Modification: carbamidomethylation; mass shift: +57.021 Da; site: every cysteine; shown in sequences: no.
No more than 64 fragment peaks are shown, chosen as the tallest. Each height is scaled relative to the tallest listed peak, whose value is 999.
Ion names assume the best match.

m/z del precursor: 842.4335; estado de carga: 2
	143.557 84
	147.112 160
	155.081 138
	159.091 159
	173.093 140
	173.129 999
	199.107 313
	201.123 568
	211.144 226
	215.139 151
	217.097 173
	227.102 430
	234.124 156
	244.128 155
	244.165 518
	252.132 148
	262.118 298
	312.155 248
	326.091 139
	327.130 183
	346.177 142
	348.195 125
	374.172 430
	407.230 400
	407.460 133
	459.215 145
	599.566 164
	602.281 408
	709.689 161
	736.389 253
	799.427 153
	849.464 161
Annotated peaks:
y1 147.112
a2 173.129
b2 201.123
y2 244.165
b3 348.195
internal PEF 374.172
y3 407.230
internal PEFID 602.281
y6 736.389
y7 849.464
Ranked matches: {"SIFNPEFIDTLYPK": 0.99}
Modifications: none; Explained intensity: 50%; Backbone bonds with an ion: 7 of 13; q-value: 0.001; Species: Madurella mycetomatis; Precursor neutral mass: 1682.852 Da; Residues the ladder does not order: S1-I2, N4-F7, D9-L11

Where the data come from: The sample was taken from Madurella mycetomatis. Sample conditions: strain: MM55; material: mycelia; treatment: iron limitation; time: 7 days; medium: iron-deplete yeast nitrogen base with glucose and glutamine, pH 6.5; extract: SDS lysate, FASP tryptic digest. Digested with trypsin. MS instrument: Q Exactive | fragmentation: HCD.